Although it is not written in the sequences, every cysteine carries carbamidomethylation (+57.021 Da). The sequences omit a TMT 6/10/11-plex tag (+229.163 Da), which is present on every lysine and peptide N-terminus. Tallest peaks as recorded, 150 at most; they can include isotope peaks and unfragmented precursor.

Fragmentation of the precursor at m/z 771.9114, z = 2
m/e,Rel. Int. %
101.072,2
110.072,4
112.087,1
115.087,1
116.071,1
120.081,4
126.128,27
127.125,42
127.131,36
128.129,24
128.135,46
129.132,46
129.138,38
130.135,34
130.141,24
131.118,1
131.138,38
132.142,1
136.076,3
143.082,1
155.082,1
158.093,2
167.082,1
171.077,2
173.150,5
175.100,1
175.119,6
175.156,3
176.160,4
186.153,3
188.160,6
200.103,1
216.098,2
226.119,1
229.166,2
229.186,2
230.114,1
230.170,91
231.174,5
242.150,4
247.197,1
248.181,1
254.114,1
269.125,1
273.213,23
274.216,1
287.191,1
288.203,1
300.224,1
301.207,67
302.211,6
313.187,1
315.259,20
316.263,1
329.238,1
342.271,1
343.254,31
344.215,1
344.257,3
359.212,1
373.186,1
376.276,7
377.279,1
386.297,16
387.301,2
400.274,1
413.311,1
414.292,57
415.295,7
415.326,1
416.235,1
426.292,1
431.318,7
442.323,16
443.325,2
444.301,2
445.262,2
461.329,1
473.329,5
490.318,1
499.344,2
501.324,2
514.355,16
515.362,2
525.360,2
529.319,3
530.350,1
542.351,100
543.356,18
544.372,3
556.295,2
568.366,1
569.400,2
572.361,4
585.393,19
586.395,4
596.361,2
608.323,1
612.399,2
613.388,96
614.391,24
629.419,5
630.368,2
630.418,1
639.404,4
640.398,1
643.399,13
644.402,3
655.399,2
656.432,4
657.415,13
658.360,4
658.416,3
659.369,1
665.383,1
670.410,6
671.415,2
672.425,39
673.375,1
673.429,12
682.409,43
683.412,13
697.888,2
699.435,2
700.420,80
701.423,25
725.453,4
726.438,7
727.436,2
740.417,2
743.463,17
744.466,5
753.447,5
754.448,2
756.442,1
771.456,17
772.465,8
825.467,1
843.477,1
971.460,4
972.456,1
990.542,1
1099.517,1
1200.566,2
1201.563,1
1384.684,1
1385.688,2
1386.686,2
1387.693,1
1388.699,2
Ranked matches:
* LTQPSSFYSQR	probable, 90%
Modified residues: only the fixed ones
Chemical formula: C66[13C]4H108N17[15N]O21
Error: +2.7 ppm
Explained intensity: 37%
Backbone bonds with an ion: 7 of 10
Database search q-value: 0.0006
Species: Mus musculus
Residues the ladder does not order: P4-S5, Y8-Q10
Peak labels: imm(Q) at 101.072; imm(R-NH3) at 112.087; imm(F) at 120.081; reporter ion at 126.128; reporter ion at 127.125; reporter ion at 127.131; reporter ion at 128.129; reporter ion at 128.135; reporter ion at 129.132; reporter ion at 129.138; reporter ion at 130.135; reporter ion at 130.141; reporter ion at 131.138; reporter ion 13C at 132.142; imm(Y) at 136.076; y1-NH3 at 158.093; y1 at 175.119; whole tag at 230.170; whole tag 13C at 231.174; a1 at 315.259; a1 13C at 316.263; b1 at 343.254; b1 13C at 344.257; y3-NH3 at 373.186; b2-H2O at 426.292; b2 at 444.301; b3 at 572.361; b5 at 756.442; b6-H2O at 825.467; b6 at 843.477; y8 at 971.460; y8 13C at 972.456; b7 at 990.542; y9 at 1099.517; y10 at 1200.566; y10 13C at 1201.563

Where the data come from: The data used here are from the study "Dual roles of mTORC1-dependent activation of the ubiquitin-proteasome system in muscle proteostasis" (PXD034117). In terms of species, the sample is from Mus musculus. Recorded for this sample: material: skeletal muscle. The digest was prepared with trypsin. Instrument: Q Exactive HF.